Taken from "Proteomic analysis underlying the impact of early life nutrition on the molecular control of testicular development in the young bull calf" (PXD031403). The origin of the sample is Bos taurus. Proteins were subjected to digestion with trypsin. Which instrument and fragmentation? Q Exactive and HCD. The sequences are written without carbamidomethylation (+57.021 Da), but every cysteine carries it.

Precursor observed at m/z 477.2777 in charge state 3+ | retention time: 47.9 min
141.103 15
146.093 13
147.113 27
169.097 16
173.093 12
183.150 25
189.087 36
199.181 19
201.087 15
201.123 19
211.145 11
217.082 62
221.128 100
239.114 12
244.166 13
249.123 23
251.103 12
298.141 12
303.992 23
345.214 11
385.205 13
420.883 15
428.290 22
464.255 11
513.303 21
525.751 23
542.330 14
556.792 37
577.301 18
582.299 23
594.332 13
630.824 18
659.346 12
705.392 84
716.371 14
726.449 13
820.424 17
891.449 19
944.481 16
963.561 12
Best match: QQPIISIHPAPTK (90%)
Elemental formula: C65H108N18O18
Error: +1.7 ppm
Explained intensity: 9%
Bonds covered: 4 of 12
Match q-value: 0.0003
Source protein: Activating transcription factor 6 (ATF6, A0AAA9SAQ7)
Taxon: Bos taurus
Order not fixed by the main ion series: Q1-I4, I5-H8, P9-A10, P11-T12
Assignments:
141.103 15 unknown
146.093 13 unknown
147.113 27 y1
169.097 16 unknown
173.093 12 unknown
183.150 25 unknown
189.087 36 unknown
199.181 19 unknown
201.087 15 unknown
201.123 19 unknown
211.145 11 unknown
217.082 62 unknown
221.128 100 unknown
239.114 12 b2-H2O
244.166 13 unknown
249.123 23 unknown
251.103 12 unknown
298.141 12 unknown
303.992 23 unknown
345.214 11 y3
385.205 13 unknown
420.883 15 unknown
428.290 22 unknown
464.255 11 unknown
513.303 21 y5
525.751 23 unknown
542.330 14 unknown
556.792 37 unknown
577.301 18 unknown
582.299 23 unknown
594.332 13 unknown
630.824 18 unknown
659.346 12 unknown
705.392 84 unknown
716.371 14 unknown
726.449 13 unknown
820.424 17 unknown
891.449 19 unknown
944.481 16 unknown
963.561 12 y9